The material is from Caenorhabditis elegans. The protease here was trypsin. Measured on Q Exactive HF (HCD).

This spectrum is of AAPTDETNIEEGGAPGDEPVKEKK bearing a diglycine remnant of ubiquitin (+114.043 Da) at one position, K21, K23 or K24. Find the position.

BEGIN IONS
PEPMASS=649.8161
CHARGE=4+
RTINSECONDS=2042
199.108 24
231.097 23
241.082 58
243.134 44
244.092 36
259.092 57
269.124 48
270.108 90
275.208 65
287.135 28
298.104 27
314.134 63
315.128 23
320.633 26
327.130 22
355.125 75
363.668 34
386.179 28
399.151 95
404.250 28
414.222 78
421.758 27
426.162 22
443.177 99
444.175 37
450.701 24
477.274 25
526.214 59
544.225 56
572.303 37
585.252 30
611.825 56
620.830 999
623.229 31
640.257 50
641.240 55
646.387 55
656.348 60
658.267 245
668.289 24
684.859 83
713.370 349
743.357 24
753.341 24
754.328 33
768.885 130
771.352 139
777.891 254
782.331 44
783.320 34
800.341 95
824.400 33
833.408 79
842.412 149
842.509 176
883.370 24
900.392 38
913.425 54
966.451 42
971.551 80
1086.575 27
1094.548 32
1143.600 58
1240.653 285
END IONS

With the modification at K21, the peptide reads AAPTDETNIEEGGAPGDEPVK[GG]EKK. Judged by y2 at 275.208 and y3 at 404.250, the fit is to K21 and not to K23. The ion evidence from y2 at 275.208 and y3 at 404.250 matches a modified K21 and not a modification on K24.

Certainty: firm, 98%
Ions assigned: 620.830 = y10++ | 713.370 = y13++ | 1240.653 = y10 | 777.891 = y14++ | 658.267 = PTDETN internal | 842.509 = y6 | 842.412 = y15++ | 768.885 = y14-H2O++ | 443.177 = PTDE internal | 399.151 = PGDE internal | 800.341 = b8 | 270.108 = PGD internal | 684.859 = y12++ | 971.551 = y7 | 833.408 = y15-H2O++ | 414.222 = y10+++ | 275.208 = y2 | 314.134 = PTD internal | 656.348 = y11++ | 241.082 = EE-H2O internal | 1143.600 = y9 | 259.092 = EE internal | 544.225 = PTDET internal | 611.825 = y10-H2O++ | 646.387 = y4 | 913.425 = b9 | 243.134 = IE internal | 782.331 = b8-H2O | 572.303 = y9++ | 244.092 = EGG internal | 783.320 = b8-NH3 | 585.252 = b6 | 404.250 = y3 | 421.758 = y6++ | 1086.575 = y8 | 477.274 = y7-H2O++ | 199.108 = PT internal | 668.289 = b7-H2O | 315.128 = EGGA internal | 231.097 = ET internal